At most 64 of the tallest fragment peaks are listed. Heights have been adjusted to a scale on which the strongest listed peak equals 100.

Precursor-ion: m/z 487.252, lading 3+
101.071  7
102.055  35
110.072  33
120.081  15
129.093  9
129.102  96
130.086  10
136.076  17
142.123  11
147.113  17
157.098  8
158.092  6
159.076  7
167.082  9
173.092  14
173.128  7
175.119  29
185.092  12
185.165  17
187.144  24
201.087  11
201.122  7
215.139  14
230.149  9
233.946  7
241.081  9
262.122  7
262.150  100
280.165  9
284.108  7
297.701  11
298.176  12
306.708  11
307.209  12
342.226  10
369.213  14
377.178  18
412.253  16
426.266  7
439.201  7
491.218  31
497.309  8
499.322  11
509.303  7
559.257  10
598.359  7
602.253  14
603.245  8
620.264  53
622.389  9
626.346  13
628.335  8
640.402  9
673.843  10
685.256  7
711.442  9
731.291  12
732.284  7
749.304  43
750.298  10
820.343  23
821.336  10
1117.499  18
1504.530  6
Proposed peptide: LTKPSLAEENDSR
Est. probability: 99%
Modifications: none
Elemental formula: C60H102N18O24
Share of listed intensity explained: 59%
Species: Mus musculus
Residues the ladder does not order: P4-L6
What each peak is: 102.055 -> Imm-E, 157.098 -> int PS-CO, 158.092 -> y1-NH3, 167.082 -> int PS-H2O, 173.092 -> int AE-CO, 173.128 -> int SL-CO, 175.119 -> y1, 185.092 -> int PS, 187.144 -> a2, 201.087 -> int AE, 201.122 -> int SL, 215.139 -> b2, 230.149 -> int TK, 262.150 -> y2, 280.165 -> int PSL-H2O, 298.176 -> int PSL, 369.213 -> int PSLA, 377.178 -> y3, 491.218 -> y4, 509.303 -> b5-H2O, 559.257 -> y10^2, 602.253 -> y5-H2O, 603.245 -> y5-NH3, 620.264 -> y5, 622.389 -> b6-H2O, 640.402 -> b6, 673.843 -> y12^2, 711.442 -> b7, 731.291 -> y6-H2O, 732.284 -> y6-NH3, 749.304 -> y6, 820.343 -> y7, 1117.499 -> y10

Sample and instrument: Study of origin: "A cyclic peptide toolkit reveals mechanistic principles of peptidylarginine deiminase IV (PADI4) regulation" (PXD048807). Species: Mus musculus. Sample conditions: strain: E14 mouse embryonic stem cells; material: cell lysate; genotype: stable expression of human PADI4; extract: cyclic peptide pull-down. The enzyme used for digestion was trypsin. Instrument: Q Exactive; fragmentation: HCD.